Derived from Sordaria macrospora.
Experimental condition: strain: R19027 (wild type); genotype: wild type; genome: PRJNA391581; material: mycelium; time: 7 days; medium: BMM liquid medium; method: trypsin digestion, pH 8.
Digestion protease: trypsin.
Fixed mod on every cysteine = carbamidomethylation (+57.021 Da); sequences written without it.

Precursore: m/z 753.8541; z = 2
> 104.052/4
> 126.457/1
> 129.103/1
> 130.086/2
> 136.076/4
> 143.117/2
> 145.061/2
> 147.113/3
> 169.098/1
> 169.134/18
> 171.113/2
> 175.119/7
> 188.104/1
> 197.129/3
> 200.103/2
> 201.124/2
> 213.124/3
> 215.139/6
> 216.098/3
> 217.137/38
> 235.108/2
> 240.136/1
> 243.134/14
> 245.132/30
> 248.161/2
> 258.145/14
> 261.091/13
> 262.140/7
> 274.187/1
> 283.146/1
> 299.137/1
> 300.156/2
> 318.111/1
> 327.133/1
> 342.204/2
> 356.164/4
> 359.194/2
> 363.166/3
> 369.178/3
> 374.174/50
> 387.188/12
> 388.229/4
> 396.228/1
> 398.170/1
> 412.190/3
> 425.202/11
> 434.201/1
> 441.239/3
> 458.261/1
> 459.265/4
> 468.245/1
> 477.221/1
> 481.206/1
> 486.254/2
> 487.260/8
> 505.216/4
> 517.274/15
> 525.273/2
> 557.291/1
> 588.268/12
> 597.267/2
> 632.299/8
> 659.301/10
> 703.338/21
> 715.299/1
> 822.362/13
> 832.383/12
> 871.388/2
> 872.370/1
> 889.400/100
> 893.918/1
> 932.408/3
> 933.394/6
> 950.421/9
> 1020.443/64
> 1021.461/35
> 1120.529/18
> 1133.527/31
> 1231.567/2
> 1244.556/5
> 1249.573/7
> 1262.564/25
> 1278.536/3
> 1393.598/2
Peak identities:
- 889.400: y8
- 1020.443: y9
- 374.174: b3
- 217.137: a2
- 1133.527: y10
- 245.132: b2
- 1262.564: y11
- 703.338: y6
- 517.274: y4
- 243.134: int(EL)
- 261.091: int(ME)
- 832.383: y7
- 632.299: y5
- 487.260: b4
- 175.119: y1
- 215.139: int(EL-CO)
- 1244.556: y11-H2O
- 104.052: immonium M
- 459.265: a4
- 388.229: y3
- 505.216: int(MELM)
- 356.164: b3-H2O
- 871.388: y8-H2O
- 1393.598: y12
- 872.370: y8-NH3
- 274.187: y2
- 318.111: int(MGE)
Top hit: IMELMGEADENVR, 99%
Modified residues: none; Molecular formula: C61H103N17O23S2; Cleavages seen: 12 of 12; Protein match: V-type proton ATPase subunit H (SMACR_04272, A0A8S9A232); Location: 451-463; Residues whose order the peaks leave open: none